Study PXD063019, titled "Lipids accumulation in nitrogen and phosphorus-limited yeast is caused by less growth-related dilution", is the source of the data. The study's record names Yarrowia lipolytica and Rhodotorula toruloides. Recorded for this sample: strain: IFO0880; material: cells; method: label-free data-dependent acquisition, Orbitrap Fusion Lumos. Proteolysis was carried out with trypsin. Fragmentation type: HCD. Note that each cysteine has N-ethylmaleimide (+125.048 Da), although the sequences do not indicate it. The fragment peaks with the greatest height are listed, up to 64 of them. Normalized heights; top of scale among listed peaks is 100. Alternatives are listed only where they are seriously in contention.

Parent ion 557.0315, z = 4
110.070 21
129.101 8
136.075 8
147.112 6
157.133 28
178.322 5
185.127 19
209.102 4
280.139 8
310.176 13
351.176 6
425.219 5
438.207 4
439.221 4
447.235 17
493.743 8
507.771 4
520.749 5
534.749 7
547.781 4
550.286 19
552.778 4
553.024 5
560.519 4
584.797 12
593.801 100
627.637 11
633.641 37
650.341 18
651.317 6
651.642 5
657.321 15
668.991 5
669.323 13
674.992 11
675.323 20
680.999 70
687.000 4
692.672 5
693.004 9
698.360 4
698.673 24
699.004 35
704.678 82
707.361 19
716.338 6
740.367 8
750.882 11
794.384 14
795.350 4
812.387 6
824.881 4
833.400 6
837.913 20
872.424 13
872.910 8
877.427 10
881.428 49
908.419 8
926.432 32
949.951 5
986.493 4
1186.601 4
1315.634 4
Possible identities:
  LAAAHSSSSNISLNRPGDHYK, almost certain, 99%
Mods: none
Calculated mass: 2224.0985 Da
Precursor mass error: -0.7 ppm
Intensity explained: 73%
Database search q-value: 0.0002
Measured neutral mass: 2224.097 Da
Order taken from the database: N14-R15, P16-D18
Matched peaks: {"593.801": "y10^2", "704.678": "y20^3", "680.999": "y19^3", "881.428": "y16^2", "633.641": "y17^3", "926.432": "b10", "157.133": "a2", "110.070": "imm(H)", "837.913": "y15^2", "707.361": "y12^2", "185.127": "b2", "550.286": "y9^2", "650.341": "y11^2", "447.235": "y3", "657.321": "y18^3", "310.176": "y2", "584.797": "y10-H2O^2", "750.882": "y13^2", "136.075": "imm(Y)", "129.101": "y1-H2O", "872.910": "y16-NH3^2", "493.743": "y8^2", "908.419": "b10-H2O", "280.139": "int. AAH", "812.387": "b9", "716.338": "y6", "147.112": "y1", "351.176": "int. AAAH", "553.024": "p-NH3^4 isotope", "949.951": "y17^2", "552.778": "p-NH3^4", "209.102": "int. AH", "698.360": "y12-H2O^2", "1186.601": "y10"}